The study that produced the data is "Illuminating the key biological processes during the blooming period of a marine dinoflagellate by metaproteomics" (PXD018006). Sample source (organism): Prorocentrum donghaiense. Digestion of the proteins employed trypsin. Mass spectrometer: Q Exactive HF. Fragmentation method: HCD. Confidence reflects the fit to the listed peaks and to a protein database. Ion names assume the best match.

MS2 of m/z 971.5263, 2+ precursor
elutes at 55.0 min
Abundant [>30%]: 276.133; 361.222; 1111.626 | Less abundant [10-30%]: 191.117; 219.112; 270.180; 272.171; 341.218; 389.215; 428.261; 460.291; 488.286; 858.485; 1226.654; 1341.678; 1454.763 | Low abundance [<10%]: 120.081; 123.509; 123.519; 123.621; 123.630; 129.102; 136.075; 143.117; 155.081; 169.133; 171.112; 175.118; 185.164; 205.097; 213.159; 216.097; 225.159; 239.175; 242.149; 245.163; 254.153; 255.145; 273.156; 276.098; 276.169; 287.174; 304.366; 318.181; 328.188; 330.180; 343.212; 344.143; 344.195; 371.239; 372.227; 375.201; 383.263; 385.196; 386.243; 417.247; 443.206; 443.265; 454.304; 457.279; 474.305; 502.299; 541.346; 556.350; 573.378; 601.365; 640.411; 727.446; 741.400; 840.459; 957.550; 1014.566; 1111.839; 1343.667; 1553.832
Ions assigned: 175.118 -> y1+ +R | 272.171 -> y2+ +P | 371.239 -> y3+ +V | 428.261 -> y4+ +G | 541.346 -> y5+ +L | 640.411 -> y6+ +V | 727.446 -> y7+ +S | 858.485 -> y8+ +M | 957.550 -> y9+ +V | 1014.566 -> y10+ +G | 1111.626 -> y11+ +P | 1226.654 -> y12+ +D | 1341.678 -> y13+ +D | 1454.763 -> y14+ +L | 1553.832 -> y15+ +V | 219.112 -> b2+ +AF | 276.133 -> b3+ +G | 389.215 -> b4+ +L | 488.286 -> b5+ +V | 601.365 -> b6+ +L | 255.145 -> y2-NH3+ | 191.117 -> a2+ | 361.222 -> a4+ | 460.291 -> a5+ | 573.378 -> a6+ | 143.117 -> int GL-CO | 155.081 -> int PG | 171.112 -> int GL | 185.164 -> int LV-CO | 205.097 -> int FG | 213.159 -> int LV | 270.180 -> int GLV | 318.181 -> int FGL | 328.188 -> int VLD | 344.143 -> int LDD | 383.263 -> int GLVL | 417.247 -> int FGLV | 120.081 -> F immonium
Possible peptides:
#1 AFGLVLDDPGVMSVLGVPR (0.99)
PTMs: none
Elemental formula: C88H144N22O25S
Precursor mass error: -0.7 ppm
Matched intensity: 86%
Order taken from the database: A1-F2